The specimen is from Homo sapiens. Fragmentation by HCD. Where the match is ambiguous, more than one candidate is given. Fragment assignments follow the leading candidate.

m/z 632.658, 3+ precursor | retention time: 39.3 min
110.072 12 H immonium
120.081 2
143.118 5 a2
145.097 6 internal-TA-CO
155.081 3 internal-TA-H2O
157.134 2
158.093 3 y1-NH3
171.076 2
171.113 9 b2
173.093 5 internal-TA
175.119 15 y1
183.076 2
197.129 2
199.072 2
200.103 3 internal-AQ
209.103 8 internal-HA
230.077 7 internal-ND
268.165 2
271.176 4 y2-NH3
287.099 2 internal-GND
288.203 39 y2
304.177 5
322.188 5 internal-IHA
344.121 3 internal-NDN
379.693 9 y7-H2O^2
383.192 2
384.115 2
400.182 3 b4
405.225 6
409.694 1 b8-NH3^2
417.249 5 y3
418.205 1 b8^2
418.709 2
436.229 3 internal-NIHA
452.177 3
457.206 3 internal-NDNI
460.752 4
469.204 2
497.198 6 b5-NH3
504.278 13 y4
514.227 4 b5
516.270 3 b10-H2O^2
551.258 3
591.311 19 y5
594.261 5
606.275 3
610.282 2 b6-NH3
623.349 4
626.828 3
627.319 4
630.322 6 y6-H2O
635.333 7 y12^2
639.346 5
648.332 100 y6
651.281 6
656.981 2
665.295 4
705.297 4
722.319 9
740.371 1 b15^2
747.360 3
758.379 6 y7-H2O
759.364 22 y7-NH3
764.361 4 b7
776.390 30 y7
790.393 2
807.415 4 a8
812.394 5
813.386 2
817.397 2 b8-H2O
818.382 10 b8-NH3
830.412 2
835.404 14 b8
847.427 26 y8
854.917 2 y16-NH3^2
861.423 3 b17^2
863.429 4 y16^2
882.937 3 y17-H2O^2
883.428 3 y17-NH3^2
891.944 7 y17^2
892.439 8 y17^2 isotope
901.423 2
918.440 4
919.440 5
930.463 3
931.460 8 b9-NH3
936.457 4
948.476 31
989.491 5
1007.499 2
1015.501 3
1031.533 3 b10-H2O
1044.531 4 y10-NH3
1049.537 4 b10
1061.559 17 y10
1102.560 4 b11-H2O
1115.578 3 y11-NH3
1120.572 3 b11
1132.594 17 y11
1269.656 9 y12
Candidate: LGNDNIHALTAQGSSELR
Assignment confidence: 99%
Mods: none; Molecular formula: C78H130N26O29; Theoretical neutral mass: 1894.9497 Da; Intensity explained: 76%; Bonds covered: 15 of 17; Taxon: Homo sapiens; Observed mass: 1894.952 Da; Order not shown by the fragments: N3-D4, L9-T10